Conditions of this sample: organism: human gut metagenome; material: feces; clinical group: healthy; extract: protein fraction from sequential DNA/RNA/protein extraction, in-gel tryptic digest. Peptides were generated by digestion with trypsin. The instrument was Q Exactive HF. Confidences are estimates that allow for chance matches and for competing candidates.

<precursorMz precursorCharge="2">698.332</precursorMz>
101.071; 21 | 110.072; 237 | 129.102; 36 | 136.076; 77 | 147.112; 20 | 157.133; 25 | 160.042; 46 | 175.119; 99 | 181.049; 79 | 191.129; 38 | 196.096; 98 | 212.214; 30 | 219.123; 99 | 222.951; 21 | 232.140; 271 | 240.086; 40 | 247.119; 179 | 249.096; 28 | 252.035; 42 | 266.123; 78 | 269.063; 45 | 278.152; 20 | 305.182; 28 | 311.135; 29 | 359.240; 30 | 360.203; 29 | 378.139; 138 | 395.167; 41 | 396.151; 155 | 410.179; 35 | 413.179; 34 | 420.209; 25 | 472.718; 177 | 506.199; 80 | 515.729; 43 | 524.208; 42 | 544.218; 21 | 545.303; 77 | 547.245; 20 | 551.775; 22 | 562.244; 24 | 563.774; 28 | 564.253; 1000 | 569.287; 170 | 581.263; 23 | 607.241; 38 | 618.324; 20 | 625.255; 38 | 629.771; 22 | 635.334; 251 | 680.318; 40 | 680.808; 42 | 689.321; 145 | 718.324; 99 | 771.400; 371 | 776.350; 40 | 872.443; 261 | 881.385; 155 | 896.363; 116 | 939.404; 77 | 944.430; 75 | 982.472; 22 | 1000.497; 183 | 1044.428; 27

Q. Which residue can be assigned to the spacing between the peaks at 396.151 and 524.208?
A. The step is 128.057; glutamine (Q) has residue mass 128.059 and matches it.

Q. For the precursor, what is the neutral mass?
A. 1394.649 Da, calculated as (m/z − 1.00728) × 2.

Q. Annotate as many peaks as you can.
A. [(175.12, "y1 +R"), (359.24, "y3 +AL"), (545.30, "y5 +GE"), (771.40, "y7 +PE"), (872.44, "y8 +T"), (1000.50, "y9 +Q"), (569.29, "y10 2+ +H"), (396.15, "b3 +EEH"), (524.21, "b4 +Q"), (625.26, "b5 +T"), (378.14, "b3-H2O"), (506.20, "b4-H2O"), (607.24, "b5-H2O"), (689.32, "precursor-H2O 2+"), (395.17, "int EHQ"), (101.07, "imm. Q"), (110.07, "imm. H")]

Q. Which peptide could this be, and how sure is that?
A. EEHQTPEGEALR
Reliability: confident

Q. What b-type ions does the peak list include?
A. b3, b4 and b5.

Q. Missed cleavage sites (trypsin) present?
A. No site was missed.

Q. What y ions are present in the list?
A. y1, y3, y5, y7, y8, y9 and y10.

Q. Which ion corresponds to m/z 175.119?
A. The ion y1 gives the peak at m/z 175.119; it corresponds to the last residue (R), charge 1+.